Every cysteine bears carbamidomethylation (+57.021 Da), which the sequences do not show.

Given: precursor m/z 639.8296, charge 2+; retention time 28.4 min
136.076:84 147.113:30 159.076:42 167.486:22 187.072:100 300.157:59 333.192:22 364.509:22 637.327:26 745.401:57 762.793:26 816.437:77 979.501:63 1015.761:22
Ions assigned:
136.076 → Imm-Y
147.113 → y1
159.076 → a2
187.072 → b2
300.157 → b3
333.192 → y2
745.401 → y6
816.437 → y7
979.501 → y8
Ranked matches: {"DALYAANVQWK": 0.99}
Precursor mass error: +3.3 ppm
Share of listed intensity explained: 82%
Cleavages seen: 6 of 10
Order not fixed by the main ion series: D1-A2, A6-Q9

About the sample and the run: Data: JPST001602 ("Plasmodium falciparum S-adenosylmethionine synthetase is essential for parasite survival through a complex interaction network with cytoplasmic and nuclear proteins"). The sample: organism: Plasmodium falciparum; strain: NF54; extract: streptavidin pull-down of biotinylated proteins; method: nanoLC-MS/MS Orbitrap Exploris 480 DDA positive mode. Proteins were digested with trypsin. Which fragmentation method? HCD.